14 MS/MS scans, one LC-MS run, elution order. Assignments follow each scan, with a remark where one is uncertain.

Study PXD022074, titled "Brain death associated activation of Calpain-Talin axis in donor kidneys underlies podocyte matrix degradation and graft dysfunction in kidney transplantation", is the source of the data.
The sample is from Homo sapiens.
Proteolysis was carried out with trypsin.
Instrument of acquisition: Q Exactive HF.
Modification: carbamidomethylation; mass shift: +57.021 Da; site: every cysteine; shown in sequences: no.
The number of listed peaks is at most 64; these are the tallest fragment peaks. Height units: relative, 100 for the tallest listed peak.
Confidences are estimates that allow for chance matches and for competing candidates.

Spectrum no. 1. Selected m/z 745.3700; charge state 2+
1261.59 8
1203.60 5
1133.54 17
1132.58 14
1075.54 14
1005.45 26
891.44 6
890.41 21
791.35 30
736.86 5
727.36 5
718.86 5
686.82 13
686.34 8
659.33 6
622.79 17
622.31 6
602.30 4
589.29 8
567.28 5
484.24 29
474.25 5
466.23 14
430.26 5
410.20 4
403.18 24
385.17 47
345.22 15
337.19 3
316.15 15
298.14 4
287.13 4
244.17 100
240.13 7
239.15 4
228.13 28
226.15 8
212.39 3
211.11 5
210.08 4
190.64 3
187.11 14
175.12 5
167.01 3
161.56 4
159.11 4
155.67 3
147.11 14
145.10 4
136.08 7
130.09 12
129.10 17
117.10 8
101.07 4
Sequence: VQQKDVSDEDVAR at M+1 (confidence 99%)
Molecular formula: C60H101N19O25 | Calculated mass: 1487.7216 Da | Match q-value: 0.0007 | From protein: Vacuolar protein sorting-associated protein 16 homolog (VPS16, Q9H269) | Residues: 493-505 | Measured neutral mass: 1488.725 Da (M+1 peak)
Fragment ions:
- y1, 175.12
- y3, 345.22
- y5, 589.29
- y7, 791.35
- y8, 890.41
- y9, 1005.45
- y10, 1133.54
- y10 2+, 567.28
- y11, 1261.59
- b2, 228.13
- y11-H2O 2+, 622.31
- y11-NH3 2+, 622.79
- y12-H2O 2+, 686.34
- y12-NH3 2+, 686.82
- b2-NH3, 211.11
- imm(Q), 101.07

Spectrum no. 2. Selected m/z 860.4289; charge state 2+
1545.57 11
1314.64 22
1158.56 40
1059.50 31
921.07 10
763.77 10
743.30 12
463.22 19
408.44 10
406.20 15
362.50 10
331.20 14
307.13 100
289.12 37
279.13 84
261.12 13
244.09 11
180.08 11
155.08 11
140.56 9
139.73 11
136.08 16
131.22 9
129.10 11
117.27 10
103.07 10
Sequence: (ac)-TYVGVVDGENELASPK (confidence 40%); other (confidence 60%)
Measured neutral mass: 1718.843 Da
Fragment ions:
- y3, 331.20
- y10, 1059.50
- y11, 1158.56
- y13, 1314.64
- b2, 307.13
- b3, 406.20
- b4, 463.22
- y1-H2O, 129.10
- b2-H2O, 289.12
- a2, 279.13
- int. EN, 244.09
- imm(Y), 136.08

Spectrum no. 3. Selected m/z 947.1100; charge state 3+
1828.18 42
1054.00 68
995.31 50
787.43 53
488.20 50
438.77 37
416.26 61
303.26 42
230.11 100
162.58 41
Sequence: TQEELMNSNQMSSDLSQKLEELQR at M+1 (confidence 55%); other (confidence 45%)
Measured neutral mass: 2838.308 Da (M+1 peak)
Fragment ions:
- y3, 416.26
- y6, 787.43
- y18 2+, 1054.00
- b2, 230.11
- b4, 488.20

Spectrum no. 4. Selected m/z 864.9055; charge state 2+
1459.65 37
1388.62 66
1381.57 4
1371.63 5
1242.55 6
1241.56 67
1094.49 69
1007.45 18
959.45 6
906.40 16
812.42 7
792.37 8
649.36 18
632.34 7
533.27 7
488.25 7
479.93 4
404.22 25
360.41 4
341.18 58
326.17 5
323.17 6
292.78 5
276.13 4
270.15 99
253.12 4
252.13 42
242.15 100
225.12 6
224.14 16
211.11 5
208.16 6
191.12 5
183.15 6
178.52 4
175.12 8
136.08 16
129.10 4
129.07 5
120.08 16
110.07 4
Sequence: (ac)-NIAFFSTNCVEGTAR (confidence 60%); other (confidence 40%)
Measured neutral mass: 1727.796 Da
Fragment ions:
- y1, 175.12
- y4, 404.22
- y5, 533.27
- y6, 632.34
- y7, 792.37
- y8, 906.40
- y9, 1007.45
- y10, 1094.49
- y11, 1241.56
- y12, 1388.62
- y13, 1459.65
- b2, 270.15
- b3, 341.18
- b4, 488.25
- b2-H2O, 252.13
- b2-NH3, 253.12
- b3-H2O, 323.17
- a1, 129.07
- a2, 242.15
- imm(F), 120.08

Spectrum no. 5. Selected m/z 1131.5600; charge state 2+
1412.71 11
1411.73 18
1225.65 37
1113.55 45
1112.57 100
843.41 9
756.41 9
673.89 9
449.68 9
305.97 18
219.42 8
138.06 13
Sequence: ADCYVQLWLPTASPSPAQTR at M+1 (confidence 60%); other (confidence 40%)
Measured neutral mass: 2261.105 Da (M+1 peak)
Fragment ions:
- y7, 756.41
- y11, 1112.57
- y12, 1225.65
- y13, 1411.73

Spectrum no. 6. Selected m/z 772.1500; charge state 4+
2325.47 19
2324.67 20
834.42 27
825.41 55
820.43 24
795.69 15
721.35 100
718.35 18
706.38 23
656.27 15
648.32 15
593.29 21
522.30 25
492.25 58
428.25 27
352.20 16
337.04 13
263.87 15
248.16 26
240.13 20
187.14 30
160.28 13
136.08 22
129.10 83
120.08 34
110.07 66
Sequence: TLHEDLSGRLEESLSIINEKVPFNDTK at M+1 (confidence 40%); TLHEDLSGRLEESLSIIN(deam)EKVPFNDTK (confidence 20%); other (confidence 40%)
The extra dalton could be deamidation or an isotope peak.
Measured neutral mass: 3084.571 Da (M+1 peak)
Fragment ions (first sequence):
- y2, 248.16
- y6, 721.35
- y7, 820.43
- b3, 352.20
- b15 2+, 834.42
- y1-H2O, 129.10
- b15-H2O 2+, 825.41
- a2, 187.14
- int. SIIN, 428.25
- imm(H), 110.07
- imm(F), 120.08

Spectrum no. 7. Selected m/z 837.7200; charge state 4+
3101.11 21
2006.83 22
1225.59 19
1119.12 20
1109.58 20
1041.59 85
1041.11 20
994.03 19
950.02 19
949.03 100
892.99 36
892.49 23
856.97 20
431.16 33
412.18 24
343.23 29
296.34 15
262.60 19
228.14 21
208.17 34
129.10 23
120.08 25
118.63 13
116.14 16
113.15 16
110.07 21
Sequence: LLREDVEYRPLTLNALLAVGPGAGEAQGVPVK at M+2 (confidence 60%); other (confidence 40%)
Measured neutral mass: 3346.851 Da (M+2 peak)
Fragment ions:
- y3, 343.23
- y12, 1109.58
- b14 2+, 856.97
- b15 2+, 892.49
- b16 2+, 949.03
- b20 2+, 1119.12
- y1-H2O, 129.10
- int. AVG, 228.14
- int. PGAGE, 412.18
- b15 2+ isotope, 892.99

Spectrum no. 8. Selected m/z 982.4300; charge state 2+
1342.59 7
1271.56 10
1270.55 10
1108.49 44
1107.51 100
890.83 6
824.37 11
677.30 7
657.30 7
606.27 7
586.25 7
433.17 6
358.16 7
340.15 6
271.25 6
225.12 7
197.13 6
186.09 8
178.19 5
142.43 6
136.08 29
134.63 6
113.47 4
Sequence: no reliable match
Measured neutral mass: 1962.845 Da

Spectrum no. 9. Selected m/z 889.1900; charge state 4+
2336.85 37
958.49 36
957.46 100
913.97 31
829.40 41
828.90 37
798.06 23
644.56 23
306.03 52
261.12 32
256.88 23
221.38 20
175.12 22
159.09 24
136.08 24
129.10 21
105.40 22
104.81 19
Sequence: IPYLEELHLDDNSVSAVSIEEGAFRDSNYLR at M+2 (confidence 50%); IPYLEELHLDDN(deam)SVSAVSIEEGAFRDSNYLR at M+1 (confidence 10%); other (confidence 40%)
The extra dalton could be deamidation or an isotope peak.
Measured neutral mass: 3552.731 Da (M+2 peak)
Fragment ions (first sequence):
- y1, 175.12
- y14 2+, 828.90
- y16 2+, 913.97
- y17 2+, 957.46
- imm(Y), 136.08
- y14 2+ isotope, 829.40

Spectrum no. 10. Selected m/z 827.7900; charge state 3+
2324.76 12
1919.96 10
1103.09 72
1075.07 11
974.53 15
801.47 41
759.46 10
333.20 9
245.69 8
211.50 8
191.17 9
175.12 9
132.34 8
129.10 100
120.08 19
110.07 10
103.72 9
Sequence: FKGSIGSSDIRETVMIITGTLVR at M+1 (confidence 90%)
Molecular formula: C108H186N30O34S | Calculated mass: 2479.3468 Da | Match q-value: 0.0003 | From protein: Microsomal triglyceride transfer protein large subunit (MTTP, P55157) | Residues: 415-437 | Measured neutral mass: 2480.348 Da (M+1 peak)
Fragment ions:
- y1, 175.12
- y7, 759.46
- y14 2+, 801.47
- y18 2+, 974.53
- y21 2+, 1103.09
- b3, 333.20
- imm(F), 120.08

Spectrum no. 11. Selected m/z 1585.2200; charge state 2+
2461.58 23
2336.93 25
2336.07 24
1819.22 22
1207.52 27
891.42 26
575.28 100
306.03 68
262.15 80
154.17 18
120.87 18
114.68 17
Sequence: NAENM(ox)YYFSELALTLNAWESGTAPTDSR at M+2 (confidence 40%); NAEN(deam)M(ox)YYFSELALTLNAWESGTAPTDSR at M+1 (confidence 5%); NAENM(ox)YYFSELALTLN(deam)AWESGTAPTDSR at M+1 (confidence 5%); other (confidence 50%)
The extra dalton could be deamidation or an isotope peak.
Measured neutral mass: 3168.425 Da (M+2 peak)
Fragment ions (first sequence):
- y2, 262.15
- y5, 575.28
- y9, 891.42

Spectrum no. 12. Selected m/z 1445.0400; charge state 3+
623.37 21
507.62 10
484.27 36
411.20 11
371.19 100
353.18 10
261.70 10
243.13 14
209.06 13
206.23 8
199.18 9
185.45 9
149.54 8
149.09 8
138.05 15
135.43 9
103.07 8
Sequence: LEQILPNAQLVFSDPSQCDSNTKDFWMNMQAVTVYLK at M+2 (confidence 40%); LEQILPNAQLVFSDPSQCDSN(deam)TKDFWMNMQAVTVYLK at M+1 (confidence 5%); LEQILPNAQLVFSDPSQCDSNTKDFWMN(deam)MQAVTVYLK at M+1 (confidence 5%); other (confidence 50%)
The extra dalton could be deamidation or an isotope peak.
Measured neutral mass: 4332.098 Da (M+2 peak)
Fragment ions (first sequence):
- y5, 623.37
- b2, 243.13
- b3, 371.19
- b4, 484.27
- b3-H2O, 353.18
- int. PNAQ, 411.20

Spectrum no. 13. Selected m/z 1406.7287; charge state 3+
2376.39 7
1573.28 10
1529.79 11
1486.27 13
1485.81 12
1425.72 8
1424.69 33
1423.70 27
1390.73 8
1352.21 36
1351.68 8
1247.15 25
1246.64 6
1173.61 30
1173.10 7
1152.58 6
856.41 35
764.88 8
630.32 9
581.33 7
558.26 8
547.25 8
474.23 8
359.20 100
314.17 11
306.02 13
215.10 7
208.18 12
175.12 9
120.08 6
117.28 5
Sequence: VDVFNANSNLSSGPLPIFPLEQLVN(deam)KPVEELPEGVDPSR (confidence 70%); VDVFNANSNLSSGPLPIFPLEQ(deam)LVNKPVEELPEGVDPSR (confidence 15%); other (confidence 15%)
Same sequence; the site is what is uncertain.
From protein: Villin-1 (VIL1, P09327) | Residues: 750-788 | Measured neutral mass: 4217.164 Da
Fragment ions (first sequence):
- y1, 175.12
- y3, 359.20
- y4, 474.23
- y6, 630.32
- y8, 856.41
- y13, 1423.70
- y21 2+, 1173.61
- y22 2+, 1247.15
- y24 2+, 1352.21
- y27 2+, 1485.81
- b2, 215.10
- b3, 314.17
- b5-NH3, 558.26
- int. PLEQL, 581.33
- imm(F), 120.08
- y13 isotope, 1424.69

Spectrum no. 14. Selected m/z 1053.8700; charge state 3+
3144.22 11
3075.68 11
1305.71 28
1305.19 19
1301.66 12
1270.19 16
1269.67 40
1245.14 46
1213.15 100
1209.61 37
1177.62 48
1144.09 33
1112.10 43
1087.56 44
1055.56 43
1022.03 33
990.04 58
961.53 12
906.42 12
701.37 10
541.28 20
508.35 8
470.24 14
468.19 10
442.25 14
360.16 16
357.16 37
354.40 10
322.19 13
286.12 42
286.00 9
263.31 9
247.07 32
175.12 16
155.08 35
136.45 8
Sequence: EAPGMALAMLMGSLNVTPLGM(ox)LSRPVCGIR at M+1 (confidence 75%); EAPGMALAMLMGSLNVTP(ox)LGMLSRPVCGIR at M+1 (confidence 10%); other (confidence 15%)
Same sequence; the site is what is uncertain.
From protein: Gephyrin (GPHN, Q9NQX3) | Residues: 107-136 | Measured neutral mass: 3158.588 Da (M+1 peak)
Fragment ions (first sequence):
- y1, 175.12
- y6, 701.37
- y19 2+, 1022.03
- y20 2+, 1087.56
- y21 2+, 1144.09
- y22 2+, 1209.61
- y23 2+, 1245.14
- y24 2+, 1301.66
- y20-CH4SO 2+, 1055.56
- y21-CH4SO 2+, 1112.10
- y22-CH4SO 2+, 1177.62
- y24-CH4SO 2+, 1269.67
- b5-H2O, 468.19
- int. PGM, 286.12
- int. PVC, 357.16
- int. PGMALA, 541.28